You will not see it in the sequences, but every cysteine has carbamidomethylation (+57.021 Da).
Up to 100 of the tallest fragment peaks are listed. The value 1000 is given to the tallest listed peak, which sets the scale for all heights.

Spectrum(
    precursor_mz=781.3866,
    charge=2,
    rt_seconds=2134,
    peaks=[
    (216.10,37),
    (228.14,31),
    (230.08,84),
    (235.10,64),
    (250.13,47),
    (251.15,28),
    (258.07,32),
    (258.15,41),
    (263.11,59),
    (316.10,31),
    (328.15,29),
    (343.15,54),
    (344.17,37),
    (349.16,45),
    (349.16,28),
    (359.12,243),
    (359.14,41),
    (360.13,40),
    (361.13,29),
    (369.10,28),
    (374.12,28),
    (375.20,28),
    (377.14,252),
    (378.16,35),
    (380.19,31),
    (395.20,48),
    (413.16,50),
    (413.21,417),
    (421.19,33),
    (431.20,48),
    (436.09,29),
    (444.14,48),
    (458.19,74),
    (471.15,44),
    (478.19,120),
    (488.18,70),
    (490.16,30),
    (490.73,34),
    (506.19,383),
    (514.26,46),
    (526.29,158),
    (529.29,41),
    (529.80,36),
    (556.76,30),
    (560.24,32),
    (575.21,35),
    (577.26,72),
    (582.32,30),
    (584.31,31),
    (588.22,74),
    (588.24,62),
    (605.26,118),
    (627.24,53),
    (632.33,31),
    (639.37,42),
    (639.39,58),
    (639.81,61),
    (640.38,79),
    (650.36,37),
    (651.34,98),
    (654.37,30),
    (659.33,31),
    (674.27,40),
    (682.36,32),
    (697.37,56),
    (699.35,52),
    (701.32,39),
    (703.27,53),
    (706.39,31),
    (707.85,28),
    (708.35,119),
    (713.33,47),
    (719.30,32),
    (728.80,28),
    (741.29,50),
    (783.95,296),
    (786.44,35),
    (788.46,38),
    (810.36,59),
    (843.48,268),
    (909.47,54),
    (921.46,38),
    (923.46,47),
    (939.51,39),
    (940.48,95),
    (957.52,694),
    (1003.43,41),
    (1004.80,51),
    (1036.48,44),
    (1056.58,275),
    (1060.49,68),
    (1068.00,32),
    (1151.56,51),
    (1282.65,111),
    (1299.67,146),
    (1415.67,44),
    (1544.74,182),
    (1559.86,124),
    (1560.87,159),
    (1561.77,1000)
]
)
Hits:
  FDNEVNGFLLHEK [99%]
Modifications: none
Molecular formula: C71H104N18O22
Precursor error: +0.9 ppm
Explained intensity: 61%
Stretches of unproven order: H11-E12
Fragment annotation:
m/z 230.08: internal DN
m/z 235.10: a_2
m/z 258.15: y_2-H2O
m/z 263.11: b_2
m/z 349.16: a_3
m/z 359.12: internal DNE
m/z 359.14: b_3-H2O
m/z 377.14: b_3
m/z 380.19: internal LHE
m/z 395.20: y_3-H2O
m/z 413.21: y_3
m/z 458.19: internal DNEV
m/z 478.19: a_4
m/z 488.18: b_4-H2O
m/z 506.19: b_4
m/z 526.29: y_4
m/z 577.26: a_5
m/z 584.31: y_10-H2O++
m/z 588.24: b_5-NH3
m/z 605.26: b_5
m/z 639.39: y_5
m/z 699.35: y_12-NH3++
m/z 707.85: y_12++
m/z 719.30: b_6
m/z 786.44: y_6
m/z 843.48: y_7
m/z 939.51: y_8-H2O
m/z 940.48: y_8-NH3
m/z 957.52: y_8
m/z 1036.48: b_9
m/z 1056.58: y_9
m/z 1282.65: y_11-NH3
m/z 1299.67: y_11
m/z 1415.67: b_12
m/z 1561.77: precursor

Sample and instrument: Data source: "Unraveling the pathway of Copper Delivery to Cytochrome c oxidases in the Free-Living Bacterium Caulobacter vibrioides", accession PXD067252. Taxonomy: Caulobacter vibrioides NA1000. Sample conditions: strain: NA1000; material: whole cells. The protein sample was treated with trypsin for digestion. Data acquired on timsTOF Pro.